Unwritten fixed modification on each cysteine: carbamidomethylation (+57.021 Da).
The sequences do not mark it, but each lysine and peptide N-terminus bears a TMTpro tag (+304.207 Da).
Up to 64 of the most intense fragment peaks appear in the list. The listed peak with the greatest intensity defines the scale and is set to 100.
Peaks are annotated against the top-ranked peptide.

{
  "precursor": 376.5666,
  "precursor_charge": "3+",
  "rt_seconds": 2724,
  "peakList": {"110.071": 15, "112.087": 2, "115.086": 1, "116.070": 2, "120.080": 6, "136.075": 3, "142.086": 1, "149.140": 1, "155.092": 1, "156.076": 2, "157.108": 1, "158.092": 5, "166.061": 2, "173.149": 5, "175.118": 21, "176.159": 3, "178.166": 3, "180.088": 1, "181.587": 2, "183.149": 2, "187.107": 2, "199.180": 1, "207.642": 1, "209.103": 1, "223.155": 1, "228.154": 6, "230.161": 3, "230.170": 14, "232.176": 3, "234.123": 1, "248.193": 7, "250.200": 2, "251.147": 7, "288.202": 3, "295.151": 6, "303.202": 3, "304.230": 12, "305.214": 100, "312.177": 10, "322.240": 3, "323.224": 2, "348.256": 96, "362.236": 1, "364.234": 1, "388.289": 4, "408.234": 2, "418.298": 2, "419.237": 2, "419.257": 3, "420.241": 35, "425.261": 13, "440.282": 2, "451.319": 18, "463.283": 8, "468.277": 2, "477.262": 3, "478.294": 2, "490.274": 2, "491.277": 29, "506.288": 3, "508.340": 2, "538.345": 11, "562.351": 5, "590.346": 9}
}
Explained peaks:
- 175.118: y1 +R
- 312.177: y2 +H
- 425.261: y3 +I
- 538.345: y4 +I
- 420.241: b1 +D
- 491.277: b2 +A
- 590.346: b3 +V
- 157.108: y1-18
- 158.092: y1-17
- 295.151: y2-17
- 408.234: y3-17
- 463.283: a2
- 562.351: a3
- 364.234: int(IIH)
- 110.071: imm(H)
- 112.087: imm(R-17)
- 305.214: cleaved tag
Likeliest peptide: DAVIIHR
Estimated confidence: 99%
Other candidates: none in contention
PTMs: only the fixed ones
Elemental formula: C44[13C]7H87N13[15N]2O13
Theoretical neutral mass: 1126.6783 Da
Matched intensity: 52%
Bond coverage: 6 of 6
Observed mass: 1126.678 Da
Order taken from the database: none

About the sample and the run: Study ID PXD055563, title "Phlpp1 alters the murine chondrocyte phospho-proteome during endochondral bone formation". The sample originates from Mus musculus. Conditions of this sample: material: chondrocytes; extract: total protein (unenriched); fraction: 11. enzyme=trypsin. Acquisition was done on Orbitrap Fusion Lumos.